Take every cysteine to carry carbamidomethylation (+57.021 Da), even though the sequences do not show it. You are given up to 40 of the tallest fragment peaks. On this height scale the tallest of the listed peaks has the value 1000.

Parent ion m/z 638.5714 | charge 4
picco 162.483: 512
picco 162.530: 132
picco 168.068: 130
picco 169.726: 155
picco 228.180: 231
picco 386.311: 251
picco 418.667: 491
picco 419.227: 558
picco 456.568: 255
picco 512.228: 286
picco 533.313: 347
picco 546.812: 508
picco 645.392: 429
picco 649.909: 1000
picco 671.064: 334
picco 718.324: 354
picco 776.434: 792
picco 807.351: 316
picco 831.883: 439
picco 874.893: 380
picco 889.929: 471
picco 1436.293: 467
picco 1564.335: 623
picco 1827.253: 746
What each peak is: [(419.23, "y4"), (645.39, "y6 +LI"), (776.43, "y7 +M"), (718.32, "b6"), (831.88, "b14(2+)"), (512.23, "int(HMDK)")]
Interpretation: DSHIQHMDKVNDELLMLITGNK
Reliability: 60%
Also possible: something unlisted 40%
Precursor neutral mass: 2550.256 Da

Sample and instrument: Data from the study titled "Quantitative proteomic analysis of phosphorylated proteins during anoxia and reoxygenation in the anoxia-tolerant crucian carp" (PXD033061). The analysed material came from Carassius carassius. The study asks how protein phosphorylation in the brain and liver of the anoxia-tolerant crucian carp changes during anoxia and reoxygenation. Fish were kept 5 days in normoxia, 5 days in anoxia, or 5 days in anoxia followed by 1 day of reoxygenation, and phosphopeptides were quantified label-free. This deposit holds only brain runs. Sample details: material: brain; extract: phosphopeptides (TiO2 enrichment). The digest was prepared with trypsin. Acquisition was done on Q Exactive.